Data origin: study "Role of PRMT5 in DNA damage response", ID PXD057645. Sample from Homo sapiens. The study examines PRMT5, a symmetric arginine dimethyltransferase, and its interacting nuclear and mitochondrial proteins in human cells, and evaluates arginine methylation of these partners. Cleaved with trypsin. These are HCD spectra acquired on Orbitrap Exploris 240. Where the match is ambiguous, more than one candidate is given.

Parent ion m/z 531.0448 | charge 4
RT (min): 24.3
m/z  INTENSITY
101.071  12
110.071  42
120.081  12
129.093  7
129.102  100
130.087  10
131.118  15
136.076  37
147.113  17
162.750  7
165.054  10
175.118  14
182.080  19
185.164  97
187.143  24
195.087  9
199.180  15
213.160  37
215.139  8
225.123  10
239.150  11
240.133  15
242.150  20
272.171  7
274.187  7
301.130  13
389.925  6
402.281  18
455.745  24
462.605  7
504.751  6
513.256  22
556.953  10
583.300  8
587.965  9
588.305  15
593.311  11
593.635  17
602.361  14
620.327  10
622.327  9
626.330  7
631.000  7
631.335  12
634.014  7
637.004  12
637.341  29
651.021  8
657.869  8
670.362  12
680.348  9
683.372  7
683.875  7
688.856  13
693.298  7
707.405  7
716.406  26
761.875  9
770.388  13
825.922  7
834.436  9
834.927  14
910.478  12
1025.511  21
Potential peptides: {"IVLQKYHTIN(deam)GHNAEVRK": "confident"}
Elemental formula: C94H153N29O27
Matched intensity: 63%
Bond coverage: 11 of 17
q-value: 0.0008
Source protein: Heterogeneous nuclear ribonucleoproteins A2/B1 (HNRNPA2B1, P22626)
Position in protein: 169-186
Species: Homo sapiens
Neutral mass: 2120.150 Da
Order taken from the database: I1-V2, L3-Q4, T8-I9, G11-H12, A14-E15, V16-R17
Matched peaks: 101.07 imm. Q, 110.07 imm. H, 129.10 y1-H2O, 130.09 y1-NH3, 136.08 imm. Y, 147.11 y1, 185.16 a2, 187.14 int. TI-CO, 195.09 int. GH, 213.16 b2, 215.14 int. TI, 242.15 int. LQ, 301.13 int. YH, 402.28 y3, 455.75 y8²⁺, 504.75 y9-NH3²⁺, 513.26 y9²⁺, 602.36 y5, 620.33 y11²⁺, 637.00 y16³⁺, 680.35 y12-NH3²⁺, 688.86 y12²⁺, 716.41 y6, 761.88 y13-NH3²⁺, 770.39 y13²⁺, 825.92 y14-NH3²⁺, 834.44 y14²⁺, 910.48 y8, 1025.51 y9